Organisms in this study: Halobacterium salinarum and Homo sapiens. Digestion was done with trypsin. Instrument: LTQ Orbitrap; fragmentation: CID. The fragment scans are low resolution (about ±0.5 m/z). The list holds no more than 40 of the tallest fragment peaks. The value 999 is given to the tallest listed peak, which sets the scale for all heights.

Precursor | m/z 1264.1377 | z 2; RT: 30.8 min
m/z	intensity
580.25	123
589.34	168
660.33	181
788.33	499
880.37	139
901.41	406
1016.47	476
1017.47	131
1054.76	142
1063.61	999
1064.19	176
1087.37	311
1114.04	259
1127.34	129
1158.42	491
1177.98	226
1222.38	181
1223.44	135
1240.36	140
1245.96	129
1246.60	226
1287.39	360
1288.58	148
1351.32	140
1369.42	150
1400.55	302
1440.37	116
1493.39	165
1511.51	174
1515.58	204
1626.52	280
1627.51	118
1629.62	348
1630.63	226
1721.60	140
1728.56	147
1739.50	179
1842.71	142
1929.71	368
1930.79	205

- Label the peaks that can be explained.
  m/z 589.34: y6
m/z 660.33: y7
m/z 788.33: y9
m/z 901.41: y10
m/z 1016.47: y11
m/z 1087.37: y12
m/z 1158.42: y13
m/z 1287.39: y14
m/z 1400.55: y15
m/z 1515.58: y16
m/z 1629.62: y17
m/z 1728.56: y18
m/z 1842.71: y19
m/z 1929.71: y20
m/z 1063.61: y22++
m/z 1114.04: y23++
m/z 1177.98: y25++
m/z 1127.34: b12
m/z 1240.36: b13
m/z 1369.42: b14
m/z 1440.37: b15
m/z 1511.51: b16
m/z 1626.52: b17
m/z 1739.50: b18
m/z 880.37: b10-H2O
m/z 1222.38: b13-H2O
m/z 1351.32: b14-H2O
m/z 1493.39: b16-H2O
m/z 1721.60: b18-H2O
m/z 580.25: b7-H2O or y13++
m/z 1017.47: y11 iso1
m/z 1288.58: y14 iso1
m/z 1627.51: b17 iso1
m/z 1630.63: y17 iso1
m/z 1930.79: y20 iso1

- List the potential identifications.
  ATGATPVSNVNDIEAADLGAAGSVAQK
Chance of being right: 0.99

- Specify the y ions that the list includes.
  y6, y7, y9, y10, y11, y12, y13, y14, y15, y16, y17, y18, y19, y20, y22, y23 and y25.

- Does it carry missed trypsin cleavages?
  None present.

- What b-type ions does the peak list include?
  b12, b13, b14, b15, b16, b17 and b18.